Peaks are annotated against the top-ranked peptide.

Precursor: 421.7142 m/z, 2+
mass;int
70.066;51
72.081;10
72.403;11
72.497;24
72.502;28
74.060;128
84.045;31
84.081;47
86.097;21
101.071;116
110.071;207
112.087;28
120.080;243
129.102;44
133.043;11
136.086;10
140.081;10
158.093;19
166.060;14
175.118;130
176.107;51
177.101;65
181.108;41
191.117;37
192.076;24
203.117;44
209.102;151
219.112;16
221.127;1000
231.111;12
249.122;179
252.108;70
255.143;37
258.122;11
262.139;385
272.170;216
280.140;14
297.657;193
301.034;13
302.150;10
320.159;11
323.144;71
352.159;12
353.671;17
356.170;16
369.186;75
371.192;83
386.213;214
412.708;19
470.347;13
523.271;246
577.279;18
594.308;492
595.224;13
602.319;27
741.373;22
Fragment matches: y1 +R = 175.118; y2 +P = 272.170; y3 +N = 386.213; y4 +H = 523.271; y4++ = 262.139; y5 +A = 594.308; y5++ = 297.657; y6 +F = 741.373; y6++ = 371.192; b2 +TF = 249.122; b3 +A = 320.159; y1-NH3 = 158.093; y2-NH3 = 255.143; y3-NH3 = 369.186; y5-NH3 = 577.279; b2-H2O = 231.111; b3-H2O = 302.150; a1 = 74.060; a2 = 221.127; precursor-H2O++ = 412.708; internal AH-CO = 181.108; internal FA-CO = 191.117; internal AH = 209.102; internal FA = 219.112; internal HN = 252.108; internal AHN = 323.144; internal FAH = 356.170; P immonium = 70.066; H immonium = 110.071; R-NH3 immonium = 112.087; F immonium = 120.080
Shortlist:
* TFAHNPR 0.99
Modifications: none; Formula: C37H55N13O10; Precursor error: -6.7 ppm; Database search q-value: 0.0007; Measured neutral mass: 841.414 Da; Specificity: one end was not made by the enzyme; Residues whose order the peaks leave open: none

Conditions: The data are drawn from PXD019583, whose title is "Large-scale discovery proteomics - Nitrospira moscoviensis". Organism: Nitrospira moscoviensis. Soluble proteins: bead/sonication lysis, TCA precipitation, urea, DTT/IAM, trypsin, high pH RP fractionation (8 fractions). Membranes: French press, ultracentrifugation, DDM solubilisation, LysC/trypsin/chymotrypsin digests, Oasis HLB. Nano-LC DDA on Q Exactive Plus, duplicate injections. Experimental condition: run type: fraction series; strain: M-1; genome: NZ_CP011801.1; material: cells; medium: NOB mineral salts medium with nitrite; setting: membrane bioreactor, steady state; extract: soluble protein fraction, high pH reversed-phase fractionated; fraction: high pH fraction 3. Proteins were digested with trypsin.